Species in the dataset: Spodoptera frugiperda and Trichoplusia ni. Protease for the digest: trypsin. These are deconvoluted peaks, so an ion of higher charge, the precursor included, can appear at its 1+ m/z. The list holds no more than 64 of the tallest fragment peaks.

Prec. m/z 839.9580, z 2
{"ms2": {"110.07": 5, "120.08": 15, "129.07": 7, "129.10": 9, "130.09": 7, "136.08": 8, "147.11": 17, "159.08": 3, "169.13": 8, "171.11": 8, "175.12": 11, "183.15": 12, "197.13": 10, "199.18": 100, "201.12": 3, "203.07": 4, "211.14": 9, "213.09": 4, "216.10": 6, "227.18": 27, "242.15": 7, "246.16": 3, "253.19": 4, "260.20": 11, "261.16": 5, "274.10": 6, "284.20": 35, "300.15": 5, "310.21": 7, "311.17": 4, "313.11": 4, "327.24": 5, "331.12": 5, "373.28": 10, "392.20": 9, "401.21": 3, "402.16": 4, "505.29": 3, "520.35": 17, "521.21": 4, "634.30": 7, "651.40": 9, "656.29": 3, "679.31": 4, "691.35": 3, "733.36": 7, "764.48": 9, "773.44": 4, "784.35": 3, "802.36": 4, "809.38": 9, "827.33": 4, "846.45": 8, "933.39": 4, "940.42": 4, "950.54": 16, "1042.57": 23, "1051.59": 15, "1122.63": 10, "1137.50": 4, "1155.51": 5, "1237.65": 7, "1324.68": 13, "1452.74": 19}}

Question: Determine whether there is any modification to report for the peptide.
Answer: No reportable modification.

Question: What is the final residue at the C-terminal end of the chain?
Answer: That is lysine (K).

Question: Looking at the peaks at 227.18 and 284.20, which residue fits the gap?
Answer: The match is glycine (G): gap 57.02, residue mass 57.02.

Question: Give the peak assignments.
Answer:
| m/z | ion |
|---|---|
| 147.11 | y1 |
| 260.20 | y2 |
| 373.28 | y3 |
| 520.35 | y4 |
| 764.48 | y6 |
| 950.54 | y8 |
| 1051.59 | y9 |
| 1122.63 | y10 |
| 1237.65 | y11 |
| 1324.68 | y12 |
| 1452.74 | y14 |
| 227.18 | b2 |
| 284.20 | b3 |
| 129.10 | y1-H2O |
| 130.09 | y1-NH3 |
| 199.18 | a2 |
| 129.07 | GA internal |
| 159.08 | AS internal |
| 171.11 | IG internal |
| 203.07 | SD internal |
| 216.10 | GAS internal |
| 242.15 | IGA internal |
| 261.16 | FL internal |
| 274.10 | ASD internal |
| 300.15 | GEL internal |
| 331.12 | GASD internal |
| 392.20 | LMF internal |
| 401.21 | TGEL internal |
| 120.08 | imm. F |

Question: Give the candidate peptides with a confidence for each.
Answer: IIGASDATGELMFLIK
Confidence: secure